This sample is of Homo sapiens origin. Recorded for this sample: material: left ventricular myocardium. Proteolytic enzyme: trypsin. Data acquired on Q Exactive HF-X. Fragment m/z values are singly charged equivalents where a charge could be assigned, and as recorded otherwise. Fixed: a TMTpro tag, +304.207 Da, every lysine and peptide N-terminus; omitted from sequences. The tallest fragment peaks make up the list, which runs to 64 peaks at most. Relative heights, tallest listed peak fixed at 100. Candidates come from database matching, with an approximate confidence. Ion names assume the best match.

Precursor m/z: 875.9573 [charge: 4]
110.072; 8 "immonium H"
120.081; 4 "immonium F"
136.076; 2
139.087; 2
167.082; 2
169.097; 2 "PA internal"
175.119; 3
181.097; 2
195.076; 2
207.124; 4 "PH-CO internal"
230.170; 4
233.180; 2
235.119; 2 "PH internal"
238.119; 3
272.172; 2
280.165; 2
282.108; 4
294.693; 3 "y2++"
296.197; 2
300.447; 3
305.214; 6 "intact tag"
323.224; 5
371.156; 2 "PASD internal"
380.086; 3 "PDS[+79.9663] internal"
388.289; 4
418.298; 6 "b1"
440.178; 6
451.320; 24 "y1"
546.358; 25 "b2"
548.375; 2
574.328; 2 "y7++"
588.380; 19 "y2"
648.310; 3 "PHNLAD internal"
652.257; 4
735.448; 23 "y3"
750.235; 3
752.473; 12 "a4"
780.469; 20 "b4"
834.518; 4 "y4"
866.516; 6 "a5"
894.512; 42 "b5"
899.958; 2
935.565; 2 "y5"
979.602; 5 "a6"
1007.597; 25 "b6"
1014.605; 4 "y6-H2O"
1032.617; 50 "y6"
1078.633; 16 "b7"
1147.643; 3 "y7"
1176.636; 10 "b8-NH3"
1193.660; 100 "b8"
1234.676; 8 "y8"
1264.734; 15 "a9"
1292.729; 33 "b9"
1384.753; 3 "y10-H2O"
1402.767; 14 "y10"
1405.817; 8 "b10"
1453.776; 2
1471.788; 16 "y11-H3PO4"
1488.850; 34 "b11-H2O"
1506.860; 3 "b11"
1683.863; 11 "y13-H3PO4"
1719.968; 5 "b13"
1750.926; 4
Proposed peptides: {"LQPHNLADVLTVNPDS[+79.9663]PASDPTVFHK": "99%"}
Chemical formula: C141[13C]14H245N36[15N]4O49P
Mass error: +0.1 ppm
Matched intensity: 90%
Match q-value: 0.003
Protein: Non-receptor tyrosine-protein kinase TYK2 (TYK2, P29597)
Location: 869-894
Taxon: Homo sapiens
Measured neutral mass: 3499.800 Da